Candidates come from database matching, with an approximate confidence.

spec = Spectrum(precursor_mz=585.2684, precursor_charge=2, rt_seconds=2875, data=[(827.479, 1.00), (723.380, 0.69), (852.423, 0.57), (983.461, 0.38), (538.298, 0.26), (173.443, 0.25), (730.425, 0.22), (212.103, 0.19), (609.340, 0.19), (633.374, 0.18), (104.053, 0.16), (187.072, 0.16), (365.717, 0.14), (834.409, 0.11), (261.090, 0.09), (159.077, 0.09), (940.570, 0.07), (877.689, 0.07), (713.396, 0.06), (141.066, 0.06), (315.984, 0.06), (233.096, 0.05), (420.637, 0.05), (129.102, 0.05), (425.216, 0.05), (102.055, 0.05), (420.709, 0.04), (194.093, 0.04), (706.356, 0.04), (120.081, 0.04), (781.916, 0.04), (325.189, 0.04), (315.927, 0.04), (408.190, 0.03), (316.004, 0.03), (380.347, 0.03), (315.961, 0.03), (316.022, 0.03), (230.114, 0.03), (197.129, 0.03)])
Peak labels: immonium E (102.055); immonium M (104.053); a2+ (159.077); b2+ (187.072); internal EM-CO (233.096); internal EM (261.090); y3-NH3+ (408.190); y3+ (425.216); y4+ (538.298); y5+ (609.340); y6-NH3+ (706.356); y6+ (723.380); y7-H2O+ (834.409); y7+ (852.423); y8+ (983.461)
Plausible peptides: {"GEMENALRSY": 0.99}
Mods: none
Molecular formula: C48H76N14O18S
Theoretical neutral mass: 1168.5183 Da
Precursor mass error: +3.4 ppm
Intensity explained: 51%
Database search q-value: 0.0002
Species: Homo sapiens
Observed mass: 1168.522 Da
Stretches of unproven order: G1-E2, R8-Y10

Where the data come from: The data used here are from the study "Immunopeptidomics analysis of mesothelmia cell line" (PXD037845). Sample organism: Homo sapiens. The peptides under study were measured in the absence of a protease digestion step. Analysis was carried out on Orbitrap Fusion.